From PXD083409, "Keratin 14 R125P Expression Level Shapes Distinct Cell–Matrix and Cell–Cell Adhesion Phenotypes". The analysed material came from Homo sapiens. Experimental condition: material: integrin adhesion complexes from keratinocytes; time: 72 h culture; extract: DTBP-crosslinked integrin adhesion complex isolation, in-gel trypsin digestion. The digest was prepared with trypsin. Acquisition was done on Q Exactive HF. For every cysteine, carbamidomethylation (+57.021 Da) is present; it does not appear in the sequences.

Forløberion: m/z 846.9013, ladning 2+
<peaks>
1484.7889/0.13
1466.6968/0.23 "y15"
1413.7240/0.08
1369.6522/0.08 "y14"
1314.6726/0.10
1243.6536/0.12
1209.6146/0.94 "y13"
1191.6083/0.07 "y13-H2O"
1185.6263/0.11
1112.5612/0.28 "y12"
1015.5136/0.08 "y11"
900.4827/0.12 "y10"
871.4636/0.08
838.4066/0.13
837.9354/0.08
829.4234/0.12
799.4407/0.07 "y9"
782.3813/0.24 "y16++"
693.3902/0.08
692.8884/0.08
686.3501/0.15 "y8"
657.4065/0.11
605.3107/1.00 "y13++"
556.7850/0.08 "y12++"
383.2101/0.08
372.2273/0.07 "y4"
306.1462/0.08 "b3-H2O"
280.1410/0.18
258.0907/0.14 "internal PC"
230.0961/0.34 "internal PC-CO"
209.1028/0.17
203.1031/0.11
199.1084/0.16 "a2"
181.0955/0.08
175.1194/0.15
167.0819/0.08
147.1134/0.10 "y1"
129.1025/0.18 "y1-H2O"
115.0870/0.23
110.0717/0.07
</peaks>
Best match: EPPCPPDTLGGAEAGPK 99%
Modified residues: only the fixed ones; Calculated mass: 1691.7825 Da; Explained intensity: 65%; From protein: Protein FAM83A (FAM83A, Q86UY5); Position in protein: 77-93; Protein's organism: Homo sapiens; Residues whose order the peaks leave open: G10-E13, A14-P16